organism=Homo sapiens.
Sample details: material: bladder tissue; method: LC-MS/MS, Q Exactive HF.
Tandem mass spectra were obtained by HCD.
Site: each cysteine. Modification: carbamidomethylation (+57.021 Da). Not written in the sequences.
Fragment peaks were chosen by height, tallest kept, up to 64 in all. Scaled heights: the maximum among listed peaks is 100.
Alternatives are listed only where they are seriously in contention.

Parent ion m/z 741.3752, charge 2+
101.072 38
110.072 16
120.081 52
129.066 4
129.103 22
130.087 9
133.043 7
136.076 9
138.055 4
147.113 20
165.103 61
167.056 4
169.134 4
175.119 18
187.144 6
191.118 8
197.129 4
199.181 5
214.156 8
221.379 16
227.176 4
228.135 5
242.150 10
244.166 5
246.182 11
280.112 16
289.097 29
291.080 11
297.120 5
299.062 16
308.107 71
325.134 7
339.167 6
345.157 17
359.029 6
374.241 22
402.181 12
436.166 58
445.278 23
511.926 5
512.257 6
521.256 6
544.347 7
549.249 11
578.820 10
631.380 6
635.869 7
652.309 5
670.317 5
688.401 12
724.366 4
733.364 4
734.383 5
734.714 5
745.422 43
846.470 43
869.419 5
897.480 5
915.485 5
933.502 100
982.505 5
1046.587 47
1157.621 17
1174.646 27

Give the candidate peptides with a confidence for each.
FCQLSTGGSVAGAVK (confidence 99%)

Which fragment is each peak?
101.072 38 imm(Q)
110.072 16 unassigned
120.081 52 imm(F)
129.066 4 internal AG
129.103 22 y1-H2O
130.087 9 y1-NH3
133.043 7 imm(C(cam))
136.076 9 unassigned
138.055 4 unassigned
147.113 20 y1
165.103 61 unassigned
167.056 4 unassigned
169.134 4 unassigned
175.119 18 unassigned
187.144 6 unassigned
191.118 8 unassigned
197.129 4 unassigned
199.181 5 unassigned
214.156 8 internal QL-CO
221.379 16 unassigned
227.176 4 unassigned
228.135 5 internal VAG
242.150 10 internal QL
244.166 5 unassigned
246.182 11 y2
280.112 16 a2
289.097 29 internal CQ
291.080 11 unassigned
297.120 5 unassigned
299.062 16 unassigned
308.107 71 b2
325.134 7 unassigned
339.167 6 unassigned
345.157 17 unassigned
359.029 6 unassigned
374.241 22 y4
402.181 12 internal CQL
436.166 58 b3
445.278 23 y5
511.926 5 unassigned
512.257 6 unassigned
521.256 6 a4
544.347 7 y6
549.249 11 b4
578.820 10 y13-H2O 2+
631.380 6 y7
635.869 7 unassigned
652.309 5 unassigned
670.317 5 unassigned
688.401 12 y8
724.366 4 unassigned
733.364 4 unassigned
734.383 5 unassigned
734.714 5 unassigned
745.422 43 y9
846.470 43 y10
869.419 5 unassigned
897.480 5 unassigned
915.485 5 y11-H2O
933.502 100 y11
982.505 5 unassigned
1046.587 47 y12
1157.621 17 y13-NH3
1174.646 27 y13

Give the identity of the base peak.
Peak m/z 933.502 -> y11: the last 11 residues (STGGSVAGAVK), charge 1+.